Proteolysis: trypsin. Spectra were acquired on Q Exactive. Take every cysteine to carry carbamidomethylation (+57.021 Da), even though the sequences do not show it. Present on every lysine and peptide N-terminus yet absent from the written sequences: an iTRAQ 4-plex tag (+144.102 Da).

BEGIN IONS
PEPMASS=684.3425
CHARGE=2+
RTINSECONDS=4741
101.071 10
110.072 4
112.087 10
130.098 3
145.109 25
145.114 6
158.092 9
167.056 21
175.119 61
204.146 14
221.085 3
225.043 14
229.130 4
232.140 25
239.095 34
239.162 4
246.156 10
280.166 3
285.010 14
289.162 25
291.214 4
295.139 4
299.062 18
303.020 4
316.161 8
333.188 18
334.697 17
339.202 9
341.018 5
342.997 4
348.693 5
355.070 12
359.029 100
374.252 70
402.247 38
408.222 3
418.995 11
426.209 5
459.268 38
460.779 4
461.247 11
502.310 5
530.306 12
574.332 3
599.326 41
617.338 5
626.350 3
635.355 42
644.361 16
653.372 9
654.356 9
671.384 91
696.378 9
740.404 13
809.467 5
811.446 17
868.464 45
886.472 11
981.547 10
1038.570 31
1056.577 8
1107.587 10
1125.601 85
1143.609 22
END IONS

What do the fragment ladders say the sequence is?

Precursor (2+) at m/z 684.3425: neutral mass 1366.670 Da.

With water plus a proton (19.018) as the starting point, the y ladder from the C-terminus reads:
y1 175.119: +156.101 = R
y2 246.156: +71.037 = A
y3 333.188: +87.032 = S
y4 461.247: +128.059 = Q
y5 574.332: +113.085 = L/I
y6 671.384: +97.052 = P
The last y ion falls 696.29 short of MH+, which corresponds to a gap of unknown composition

b series, reading in from the N-terminus, initial value a proton (1.007):
b1 232.140: +231.133 = S with the terminal +144.10
b2 289.162: +57.022 = G
b3 402.247: +113.085 = L/I
b4 459.268: +57.021 = G
b5 530.306: +71.038 = A

Across the two ladders, b 530.306 to the complement of y 671.384: 166.99 = S(+79.97)

This spectrum was matched to SGLGAS[Phospho]PLQSAR, which has a computed mass of 1366.673 Da. The mass differences alone cannot distinguish L from I.

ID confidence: 0.99
Fragment assignments:
101.071 Q immonium
112.087 R-17 immonium
145.109 tag ion
158.092 y1-17
175.119 y1
204.146 a1
229.130 y2-17
232.140 b1
246.156 y2
289.162 b2
316.161 y3-17
333.188 y3
339.202 internal PLQ
374.252 a3
402.247 b3
459.268 b4
461.247 y4
502.310 a5
530.306 b5
574.332 y5
599.326 b6-98
635.355 precursor-98^2+
653.372 y6-18
654.356 y6-17
671.384 y6
696.378 b7-98
740.404 y7-98
809.467 b8-98
811.446 y8-98
868.464 y9-98
981.547 y10-98
1038.570 y11-98